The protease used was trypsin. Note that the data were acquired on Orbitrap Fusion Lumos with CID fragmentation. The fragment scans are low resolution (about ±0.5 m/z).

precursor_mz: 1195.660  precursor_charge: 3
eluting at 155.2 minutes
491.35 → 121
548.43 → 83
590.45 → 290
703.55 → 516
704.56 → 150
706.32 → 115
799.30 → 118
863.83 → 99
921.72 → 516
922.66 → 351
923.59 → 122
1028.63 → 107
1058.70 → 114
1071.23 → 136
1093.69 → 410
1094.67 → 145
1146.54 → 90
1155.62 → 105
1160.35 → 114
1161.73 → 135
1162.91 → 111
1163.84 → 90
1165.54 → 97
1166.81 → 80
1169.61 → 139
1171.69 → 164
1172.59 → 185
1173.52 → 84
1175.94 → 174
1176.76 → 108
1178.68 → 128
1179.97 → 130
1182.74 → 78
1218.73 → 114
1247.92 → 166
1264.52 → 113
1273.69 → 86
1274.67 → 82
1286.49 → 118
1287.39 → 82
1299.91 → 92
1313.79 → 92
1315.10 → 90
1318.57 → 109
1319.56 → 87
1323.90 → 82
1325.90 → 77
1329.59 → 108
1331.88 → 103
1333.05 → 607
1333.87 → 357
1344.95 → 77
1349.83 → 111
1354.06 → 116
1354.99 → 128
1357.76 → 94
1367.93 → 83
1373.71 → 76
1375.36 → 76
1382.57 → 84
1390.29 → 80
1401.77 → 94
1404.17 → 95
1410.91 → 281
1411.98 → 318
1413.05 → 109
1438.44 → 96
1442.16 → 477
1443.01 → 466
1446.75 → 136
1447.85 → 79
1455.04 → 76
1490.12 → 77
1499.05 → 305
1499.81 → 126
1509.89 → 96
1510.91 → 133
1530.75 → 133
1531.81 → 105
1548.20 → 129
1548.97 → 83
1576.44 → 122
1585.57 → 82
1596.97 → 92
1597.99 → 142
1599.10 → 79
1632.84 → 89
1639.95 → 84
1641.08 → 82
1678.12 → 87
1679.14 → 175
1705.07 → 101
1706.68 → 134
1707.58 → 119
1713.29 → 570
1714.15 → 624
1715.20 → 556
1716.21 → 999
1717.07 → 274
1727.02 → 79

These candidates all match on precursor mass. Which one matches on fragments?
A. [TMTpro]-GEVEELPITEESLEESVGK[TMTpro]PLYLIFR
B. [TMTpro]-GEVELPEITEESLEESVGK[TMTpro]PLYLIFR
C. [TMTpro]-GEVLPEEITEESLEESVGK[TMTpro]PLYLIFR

Choose C, [TMTpro]-GEVLPEEITEESLEESVGK[TMTpro]PLYLIFR.

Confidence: 0.99
Fragment annotation:
- 548.43: y4+
- 921.72: y7+
- 1354.06: y8+
- 1410.91: y9+
- 1509.89: y10+
- 1596.97: y11+
- 799.30: y11++
- 863.83: y12++
- 1264.52: y19++
- 1442.16: y22++
- 1548.20: y24++
- 491.35: b2+
- 590.45: b3+
- 703.55: b4+
- 1058.70: b7+
- 1171.69: b8+
- 1401.77: b10+
- 1333.05: b19++
- 1490.12: y23-NH3++
- 1323.90: b19-H2O++
- 704.56: b4+ isotope
- 922.66: y7+ isotope